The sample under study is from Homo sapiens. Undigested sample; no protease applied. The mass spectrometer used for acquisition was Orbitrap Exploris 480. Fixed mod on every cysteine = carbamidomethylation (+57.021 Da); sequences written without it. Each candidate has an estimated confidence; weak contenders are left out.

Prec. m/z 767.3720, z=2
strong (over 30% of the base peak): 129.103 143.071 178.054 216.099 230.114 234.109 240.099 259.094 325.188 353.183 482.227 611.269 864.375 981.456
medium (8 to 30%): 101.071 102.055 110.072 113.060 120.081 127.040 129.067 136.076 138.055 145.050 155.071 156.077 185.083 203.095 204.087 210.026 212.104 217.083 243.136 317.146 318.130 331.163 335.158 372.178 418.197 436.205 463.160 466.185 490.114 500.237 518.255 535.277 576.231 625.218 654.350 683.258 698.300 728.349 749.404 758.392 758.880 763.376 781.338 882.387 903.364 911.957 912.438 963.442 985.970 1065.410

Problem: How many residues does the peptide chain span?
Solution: Length: 14 residues.

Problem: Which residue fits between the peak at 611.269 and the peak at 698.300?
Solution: That is a gap of 87.031, so it matches serine (S) (residue mass 87.032).

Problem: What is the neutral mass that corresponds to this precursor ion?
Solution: A neutral mass of 1532.729 Da follows from (m/z − 1.00728) × 2.

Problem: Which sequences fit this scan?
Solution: (pyro)-QQIEESTTVVTTQS 99%

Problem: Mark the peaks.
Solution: 101.071 = imm(Q) | 102.055 = imm(E) | 212.104 = a2 | 216.099 = y2-H2O | 217.083 = y2-NH3 | 230.114 = TQ internal | 234.109 = y2 | 240.099 = b2 | 243.136 = IE internal | 259.094 = EE internal | 317.146 = y3-H2O | 318.130 = y3-NH3 | 325.188 = a3 | 331.163 = TTQ internal | 335.158 = y3 | 353.183 = b3 | 372.178 = IEE internal | 418.197 = y4-H2O | 436.205 = y4 | 482.227 = b4 | 500.237 = QIEE internal | 535.277 = y5 | 611.269 = b5 | 698.300 = b6 | 781.338 = b7-H2O | 882.387 = b8-H2O | 981.456 = b9-H2O

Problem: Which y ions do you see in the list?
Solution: y2, y3, y4 and y5.

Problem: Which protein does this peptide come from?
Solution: Keratin, type I cytoskeletal 18 (KRT18, P05783), residues 273 to 286.

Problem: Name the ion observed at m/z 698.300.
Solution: The peak at m/z 698.300 is b6: the first 6 residues (QQIEES), charge 1+.

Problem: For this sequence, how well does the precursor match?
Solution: Calculation gives m/z 767.3676, hence an error of +5.8 ppm.